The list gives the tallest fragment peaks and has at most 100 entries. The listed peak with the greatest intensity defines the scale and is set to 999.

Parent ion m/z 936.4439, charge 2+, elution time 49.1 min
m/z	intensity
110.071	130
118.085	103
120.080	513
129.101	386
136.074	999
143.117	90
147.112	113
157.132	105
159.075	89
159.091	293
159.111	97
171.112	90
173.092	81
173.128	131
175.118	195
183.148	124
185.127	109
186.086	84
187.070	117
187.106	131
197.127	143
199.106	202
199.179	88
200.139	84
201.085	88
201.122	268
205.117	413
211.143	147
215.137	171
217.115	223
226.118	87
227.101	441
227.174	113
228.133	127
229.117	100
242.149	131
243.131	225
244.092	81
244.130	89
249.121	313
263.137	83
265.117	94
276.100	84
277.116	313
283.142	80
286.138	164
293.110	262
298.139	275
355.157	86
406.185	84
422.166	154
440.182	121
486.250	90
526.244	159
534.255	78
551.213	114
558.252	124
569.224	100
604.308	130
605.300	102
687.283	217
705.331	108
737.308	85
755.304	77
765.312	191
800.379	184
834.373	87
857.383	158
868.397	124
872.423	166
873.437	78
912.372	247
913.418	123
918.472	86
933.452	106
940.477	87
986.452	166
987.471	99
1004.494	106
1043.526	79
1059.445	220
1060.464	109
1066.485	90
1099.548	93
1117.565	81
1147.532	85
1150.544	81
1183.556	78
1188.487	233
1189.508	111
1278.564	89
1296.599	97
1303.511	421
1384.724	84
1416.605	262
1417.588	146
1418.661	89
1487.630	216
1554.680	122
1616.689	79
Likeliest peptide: EFYEWLKDGQEEISV - high
PTMs: none
Elemental formula: C86H122N18O29
Share of listed intensity explained: 30%
Backbone bonds with an ion: 9 of 14
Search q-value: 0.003
Neutral mass: 1870.873 Da
Order taken from the database: E1-F2, K7-Q10
Fragment assignments: y1 118.09 | imm(F) 120.08 | imm(Y) 136.07 | imm(W) 159.09 | y2-H2O 187.11 | y2 205.12 | a2 249.12 | b2 277.12 | b3-H2O 422.17 | b3 440.18 | b4-H2O 551.21 | b4 569.22 | b5-H2O 737.31 | b5 755.30 | b13^2 834.37 | b6 868.40 | y9-NH3 987.47 | y9 1004.49 | y10-H2O 1099.55 | y10 1117.57 | b10-H2O 1278.56 | b10 1296.60 | b12 1554.68

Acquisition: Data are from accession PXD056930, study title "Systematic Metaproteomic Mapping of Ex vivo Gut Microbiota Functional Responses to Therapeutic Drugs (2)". Conditions of this sample: organism: human gut metagenome; material: feces (ex vivo cultured gut microbiota). The enzyme used for digestion was trypsin. Setup: Orbitrap Exploris 480, HCD.